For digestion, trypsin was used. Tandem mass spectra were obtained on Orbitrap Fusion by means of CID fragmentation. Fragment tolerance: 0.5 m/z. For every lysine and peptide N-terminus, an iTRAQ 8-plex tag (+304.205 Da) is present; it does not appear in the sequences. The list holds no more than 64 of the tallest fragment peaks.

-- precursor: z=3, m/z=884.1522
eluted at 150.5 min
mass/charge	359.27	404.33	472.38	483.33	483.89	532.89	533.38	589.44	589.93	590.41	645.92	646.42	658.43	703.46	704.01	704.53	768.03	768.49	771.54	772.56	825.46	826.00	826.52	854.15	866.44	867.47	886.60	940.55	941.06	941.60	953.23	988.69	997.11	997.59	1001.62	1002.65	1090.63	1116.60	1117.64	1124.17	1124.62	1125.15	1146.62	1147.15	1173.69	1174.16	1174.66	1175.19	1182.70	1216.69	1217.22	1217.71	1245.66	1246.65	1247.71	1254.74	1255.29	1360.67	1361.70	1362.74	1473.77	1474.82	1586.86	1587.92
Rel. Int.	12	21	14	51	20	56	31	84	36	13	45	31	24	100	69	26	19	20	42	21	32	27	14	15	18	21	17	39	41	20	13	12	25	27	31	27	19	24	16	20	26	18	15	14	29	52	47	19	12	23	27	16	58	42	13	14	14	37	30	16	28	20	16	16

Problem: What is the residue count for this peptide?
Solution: Length: 17 residues.

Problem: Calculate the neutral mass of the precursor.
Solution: Evaluating 3 × (m/z − 1.00728) gives 2649.435 Da.

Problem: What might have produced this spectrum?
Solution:
- VKEVLLDEDDDLWIALR, probability 0.99

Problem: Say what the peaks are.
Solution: [(359.27, "y3"), (404.33, "b1"), (472.38, "y4"), (483.33, "b3²⁺"), (532.89, "b4²⁺"), (589.44, "b5²⁺"), (645.92, "b6²⁺"), (658.43, "y5"), (703.46, "b7²⁺"), (768.03, "b8²⁺"), (771.54, "y6"), (772.56, "y6 isotope"), (825.46, "b9²⁺"), (886.60, "y7"), (940.55, "b11²⁺"), (997.11, "b12²⁺"), (1001.62, "y8"), (1116.60, "y9"), (1117.64, "y9 isotope"), (1124.17, "y16²⁺"), (1146.62, "b14²⁺"), (1245.66, "y10"), (1246.65, "y10 isotope"), (1360.67, "y11"), (1361.70, "y11 isotope"), (1473.77, "y12"), (1474.82, "y12 isotope"), (1586.86, "y13"), (1587.92, "y13 isotope")]

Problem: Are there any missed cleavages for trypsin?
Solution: 1, after K2.

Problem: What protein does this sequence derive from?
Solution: Syntaxin-binding protein 1 (Stxbp1, O08599), residues 276 to 292.

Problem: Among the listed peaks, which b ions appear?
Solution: b1, b3, b4, b5, b6, b7, b8, b9, b11, b12 and b14.